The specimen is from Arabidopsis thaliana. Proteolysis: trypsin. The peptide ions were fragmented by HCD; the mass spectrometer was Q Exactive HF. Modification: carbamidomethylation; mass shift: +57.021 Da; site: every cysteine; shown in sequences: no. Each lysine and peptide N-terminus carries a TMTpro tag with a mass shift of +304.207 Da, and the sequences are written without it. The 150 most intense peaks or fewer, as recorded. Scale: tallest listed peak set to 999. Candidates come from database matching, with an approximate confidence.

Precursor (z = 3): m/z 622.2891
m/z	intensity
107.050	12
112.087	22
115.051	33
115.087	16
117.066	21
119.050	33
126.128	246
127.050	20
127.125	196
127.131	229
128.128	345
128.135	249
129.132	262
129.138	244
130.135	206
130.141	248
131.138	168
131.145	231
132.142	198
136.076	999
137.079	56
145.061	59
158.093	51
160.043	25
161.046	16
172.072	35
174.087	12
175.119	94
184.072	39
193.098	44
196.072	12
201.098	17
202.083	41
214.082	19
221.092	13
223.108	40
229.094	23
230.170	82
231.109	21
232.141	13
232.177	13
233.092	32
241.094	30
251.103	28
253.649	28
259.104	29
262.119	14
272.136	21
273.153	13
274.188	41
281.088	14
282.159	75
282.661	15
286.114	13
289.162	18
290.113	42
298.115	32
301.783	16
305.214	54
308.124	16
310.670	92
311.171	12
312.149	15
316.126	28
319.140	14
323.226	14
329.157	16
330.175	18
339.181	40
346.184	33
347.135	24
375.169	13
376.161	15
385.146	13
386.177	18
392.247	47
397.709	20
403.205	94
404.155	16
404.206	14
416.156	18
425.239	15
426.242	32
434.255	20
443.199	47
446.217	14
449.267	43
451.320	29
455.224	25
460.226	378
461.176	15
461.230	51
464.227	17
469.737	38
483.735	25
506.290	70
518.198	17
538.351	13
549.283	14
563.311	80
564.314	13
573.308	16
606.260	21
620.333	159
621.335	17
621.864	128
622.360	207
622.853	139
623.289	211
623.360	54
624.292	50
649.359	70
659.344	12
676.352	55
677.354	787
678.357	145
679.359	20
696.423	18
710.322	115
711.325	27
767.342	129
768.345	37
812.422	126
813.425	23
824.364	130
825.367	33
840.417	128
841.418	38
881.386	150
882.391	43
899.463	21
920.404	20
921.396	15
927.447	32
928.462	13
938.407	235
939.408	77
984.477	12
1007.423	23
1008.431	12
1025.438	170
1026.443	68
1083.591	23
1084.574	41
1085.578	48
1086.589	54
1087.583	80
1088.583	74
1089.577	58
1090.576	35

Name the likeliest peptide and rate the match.
  SGGGGGYSGGGGSYGGGGGR, 99%

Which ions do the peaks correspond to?
y1: 175.119
y2: 232.141
y3: 289.162
y4: 346.184
y5: 403.205
y6: 460.226
y7^2: 312.149
y8: 710.322
y9: 767.342
y10: 824.364
y11: 881.386
y12: 938.407
y13: 1025.438
b1: 392.247
b2: 449.267
b3: 506.290
b4: 563.311
b5: 620.333
b6: 677.354
b7: 840.417
b8: 927.447
b9: 984.477
y1-NH3: 158.093
y3-NH3: 272.136
y4-NH3: 329.157
y5-NH3: 386.177
y6-NH3: 443.199
y7-NH3: 606.260
y9-H2O^2: 375.169
y12-H2O: 920.404
y13-H2O: 1007.423
b6-H2O: 659.344
a6: 649.359
a7: 812.422
GG internal: 115.051
SG-CO internal: 117.066
SG-H2O internal: 127.050
SG internal: 145.061
GGG internal: 172.072
SGG-H2O internal: 184.072
GY-CO internal: 193.098
SGG internal: 202.083
GY internal: 221.092
YS-CO internal: 223.108
GGGG internal: 229.094
YS-H2O internal: 233.092
YS internal: 251.103
SGGG internal: 259.104
GYS-H2O internal: 290.113
GYS internal: 308.124
Imm-R-NH3: 112.087
Imm-Y: 136.076
intact tag: 305.214
reporter ion: 126.128
reporter ion: 127.125
reporter ion: 127.131
reporter ion: 128.128
reporter ion: 128.135
reporter ion: 129.132
reporter ion: 129.138
reporter ion: 130.135
reporter ion: 130.141
reporter ion: 131.138
reporter ion: 131.145
reporter ion: 132.142
Imm-Y isotope: 137.079
y5 isotope: 404.206
y6 isotope: 461.230
b4 isotope: 564.314
b5 isotope: 621.335
b6 isotope: 678.357
b6 2nd isotope: 679.359
y8 isotope: 711.325
y9 isotope: 768.345
a7 isotope: 813.425
y10 isotope: 825.367
b7 isotope: 841.418
y11 isotope: 882.391
y12 isotope: 939.408
y13-H2O isotope: 1008.431
y13 isotope: 1026.443

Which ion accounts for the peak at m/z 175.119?
The signal at m/z 175.119 corresponds to y1, namely the last residue (R), charge 1+.

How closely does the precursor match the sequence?
The error is +1.8 ppm relative to the theoretical m/z of 622.2880.

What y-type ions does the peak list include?
y1, y2, y3, y4, y5, y6, y7, y8, y9, y10, y11, y12 and y13.

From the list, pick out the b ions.
b1, b2, b3, b4, b5, b6, b7, b8 and b9.